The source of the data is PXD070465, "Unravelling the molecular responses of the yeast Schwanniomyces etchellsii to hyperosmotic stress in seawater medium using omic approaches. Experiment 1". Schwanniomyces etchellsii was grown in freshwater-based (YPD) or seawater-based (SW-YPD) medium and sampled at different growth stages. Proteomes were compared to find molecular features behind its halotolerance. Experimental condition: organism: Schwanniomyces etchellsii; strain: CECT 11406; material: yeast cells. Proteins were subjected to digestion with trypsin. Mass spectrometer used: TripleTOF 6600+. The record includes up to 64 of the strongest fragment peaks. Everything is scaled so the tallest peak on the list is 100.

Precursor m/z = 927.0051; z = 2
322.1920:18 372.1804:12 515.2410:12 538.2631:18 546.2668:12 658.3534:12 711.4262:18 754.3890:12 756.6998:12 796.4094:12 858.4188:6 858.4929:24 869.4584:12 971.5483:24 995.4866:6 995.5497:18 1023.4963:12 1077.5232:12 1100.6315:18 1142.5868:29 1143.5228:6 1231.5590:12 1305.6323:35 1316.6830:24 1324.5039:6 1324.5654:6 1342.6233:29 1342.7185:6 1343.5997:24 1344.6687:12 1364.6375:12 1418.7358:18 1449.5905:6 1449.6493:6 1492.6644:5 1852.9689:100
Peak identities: {"y9": 995.5497, "y10": 1142.5868, "y12": 1418.7358, "b3": 322.1920, "b6": 711.4262, "b7": 858.4929, "b9": 1100.6315}
Ranking:
#1 IHALLYFIEPSGHSLR [highly likely, 90%]
Chemical formula: C87H133N23O22
Precursor mass error: -2.1 ppm
Matched intensity: 24%
Precursor neutral mass: 1851.996 Da